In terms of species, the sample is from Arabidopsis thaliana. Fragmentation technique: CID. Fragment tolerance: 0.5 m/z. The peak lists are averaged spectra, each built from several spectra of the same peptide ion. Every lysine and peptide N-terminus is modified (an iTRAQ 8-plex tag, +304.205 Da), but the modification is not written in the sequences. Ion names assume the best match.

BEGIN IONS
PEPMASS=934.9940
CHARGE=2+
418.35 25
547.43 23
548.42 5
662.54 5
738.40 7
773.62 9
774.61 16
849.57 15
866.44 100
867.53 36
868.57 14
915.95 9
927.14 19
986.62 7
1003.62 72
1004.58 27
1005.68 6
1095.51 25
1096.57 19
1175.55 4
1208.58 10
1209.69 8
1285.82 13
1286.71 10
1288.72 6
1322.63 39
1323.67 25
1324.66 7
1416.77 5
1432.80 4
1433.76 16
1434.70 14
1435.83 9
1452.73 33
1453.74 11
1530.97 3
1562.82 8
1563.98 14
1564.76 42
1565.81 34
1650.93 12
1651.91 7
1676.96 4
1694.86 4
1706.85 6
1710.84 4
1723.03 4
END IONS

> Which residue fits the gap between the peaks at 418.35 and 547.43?
Difference 129.08, in line with glutamate (E) (residue mass 129.04).

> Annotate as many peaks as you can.
- b1+, 418.35
- b2+, 547.43
- y5+, 738.40
- b4+, 774.61
- y6+, 866.44
- y6+ iso1, 867.53
- b6-NH3+, 986.62
- b6+, 1003.62
- b6+ iso1, 1004.58
- y8+, 1095.51
- y8+ iso1, 1096.57
- y9+, 1208.58
- y9+ iso1, 1209.69
- y10+, 1322.63
- y10+ iso1, 1323.67
- y11-H2O+, 1433.76
- a9+, 1452.73
- b10-NH3+, 1564.76
- b10-NH3+ iso1, 1565.81
- b11-H2O+, 1676.96
- b11+, 1694.86

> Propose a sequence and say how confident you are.
IENINDQYWTLR, 99%

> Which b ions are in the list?
b1, b2, b4, b6 and b11.

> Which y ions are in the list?
y5, y6, y8, y9 and y10.

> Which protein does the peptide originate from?
Ubiquitin C-terminal hydrolase 12 (UBP12, Q9FPT1), residues 968 to 979 (other genes whose proteins hold it: 1).

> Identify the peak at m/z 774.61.
m/z: 774.61 | Ion: b4+ | Description: the first 4 residues (IENI), charge 1+